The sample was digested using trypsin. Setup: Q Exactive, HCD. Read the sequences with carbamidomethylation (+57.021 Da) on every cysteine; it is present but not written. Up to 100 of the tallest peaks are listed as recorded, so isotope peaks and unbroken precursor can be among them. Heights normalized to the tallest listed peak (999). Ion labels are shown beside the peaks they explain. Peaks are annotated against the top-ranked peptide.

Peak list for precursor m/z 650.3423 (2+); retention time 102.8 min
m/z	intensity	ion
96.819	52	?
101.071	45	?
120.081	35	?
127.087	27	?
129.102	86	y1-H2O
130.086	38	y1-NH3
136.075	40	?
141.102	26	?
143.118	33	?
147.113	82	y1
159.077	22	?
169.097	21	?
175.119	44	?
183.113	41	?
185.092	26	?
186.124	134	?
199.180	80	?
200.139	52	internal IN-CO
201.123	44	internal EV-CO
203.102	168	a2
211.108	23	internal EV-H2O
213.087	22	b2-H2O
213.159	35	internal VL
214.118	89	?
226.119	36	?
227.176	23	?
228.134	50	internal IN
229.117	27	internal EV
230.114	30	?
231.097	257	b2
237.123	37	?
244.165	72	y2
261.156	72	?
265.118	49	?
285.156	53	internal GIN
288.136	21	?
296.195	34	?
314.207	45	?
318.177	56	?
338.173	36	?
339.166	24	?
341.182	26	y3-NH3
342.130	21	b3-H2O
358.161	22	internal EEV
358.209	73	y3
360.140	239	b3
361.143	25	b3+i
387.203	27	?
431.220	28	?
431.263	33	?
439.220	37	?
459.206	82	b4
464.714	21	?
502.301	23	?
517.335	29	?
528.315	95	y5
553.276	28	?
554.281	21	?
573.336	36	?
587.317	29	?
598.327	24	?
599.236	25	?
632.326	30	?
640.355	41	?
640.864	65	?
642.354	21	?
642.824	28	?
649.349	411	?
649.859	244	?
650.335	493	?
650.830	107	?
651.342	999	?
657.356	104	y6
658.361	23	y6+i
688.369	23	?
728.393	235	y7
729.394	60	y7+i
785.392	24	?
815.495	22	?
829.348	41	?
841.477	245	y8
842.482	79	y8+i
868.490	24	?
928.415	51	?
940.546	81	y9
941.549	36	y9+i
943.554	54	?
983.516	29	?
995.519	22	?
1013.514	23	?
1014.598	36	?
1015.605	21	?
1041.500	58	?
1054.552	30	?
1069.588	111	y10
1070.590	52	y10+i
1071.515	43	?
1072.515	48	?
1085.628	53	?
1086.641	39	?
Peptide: TEEVLAEGINPK
Conf.: 0.99
Modified residues: none
Monoisotopic mass: 1298.6718 Da
Bonds covered: 9 of 11